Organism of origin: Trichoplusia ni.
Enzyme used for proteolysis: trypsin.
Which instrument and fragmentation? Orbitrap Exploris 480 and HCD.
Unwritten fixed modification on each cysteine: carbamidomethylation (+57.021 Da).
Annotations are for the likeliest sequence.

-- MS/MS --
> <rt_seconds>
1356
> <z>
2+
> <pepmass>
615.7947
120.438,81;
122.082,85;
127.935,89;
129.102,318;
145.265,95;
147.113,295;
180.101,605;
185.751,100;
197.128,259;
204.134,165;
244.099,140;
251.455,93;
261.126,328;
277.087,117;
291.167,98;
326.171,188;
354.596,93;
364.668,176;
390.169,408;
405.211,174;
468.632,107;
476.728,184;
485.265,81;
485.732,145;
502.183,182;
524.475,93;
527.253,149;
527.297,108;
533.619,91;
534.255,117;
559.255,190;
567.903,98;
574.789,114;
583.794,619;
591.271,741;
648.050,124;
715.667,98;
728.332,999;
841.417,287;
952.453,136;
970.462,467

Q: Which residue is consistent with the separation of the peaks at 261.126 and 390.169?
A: Subtraction gives 129.043, which matches the residue mass of glutamate (E) (129.043).

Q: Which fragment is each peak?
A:
ion	m/z
y1-H2O+	129.102
y1+	147.113
b2-CH4SO+	197.128
y2+	204.134
b2+	261.126
internal M[Oxidation]E	277.087
y3+	291.167
b3-CH4SO+	326.171
y8++	364.668
b3+	390.169
y5+	405.211
y10-H2O++	476.728
y10++	485.732
y11-CH4SO++	527.253
y6+	534.255
y11++	559.255
prec-CH4SO++	583.794
y7+	591.271
y8+	728.332
y9+	841.417
y10-H2O+	952.453
y10+	970.462

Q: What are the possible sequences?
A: LM[Oxidation]ELHGEGGSGK, very strong, 99%

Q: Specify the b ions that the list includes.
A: b2 and b3.

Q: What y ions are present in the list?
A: y1, y2, y3, y5, y6, y7, y8, y9, y10 and y11.

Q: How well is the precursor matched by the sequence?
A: m/z (calc) = 615.7928; error = +3.1 ppm.